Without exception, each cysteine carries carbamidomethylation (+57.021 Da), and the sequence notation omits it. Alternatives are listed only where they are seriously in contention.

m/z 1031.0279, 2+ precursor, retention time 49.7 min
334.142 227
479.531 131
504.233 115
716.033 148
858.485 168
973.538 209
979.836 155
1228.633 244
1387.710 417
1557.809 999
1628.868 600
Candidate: FADVAGIDEAVDELQELVK
Reliability: 90%
Modifications: none; Monoisotopic mass: 2060.0314 Da; Share of listed intensity explained: 77%; Bonds covered: 6 of 18; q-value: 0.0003; Precursor neutral mass: 2060.041 Da; Order not fixed by the main ion series: F1-D3, G6-I7, D8-V11, E13-K19
Labelled peaks:
1557.809  y14+
1628.868  y15+
1387.710  y12+
334.142  b3+
973.538  y8+
858.485  y7+

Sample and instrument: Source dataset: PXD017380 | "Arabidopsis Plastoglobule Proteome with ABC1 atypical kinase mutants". Taxon: Arabidopsis thaliana. The sample: strain: Col-0; time: 2.5 weeks growth; medium: soil, 16 hour photoperiod. The sample was digested using trypsin. The peptides were measured on Q Exactive.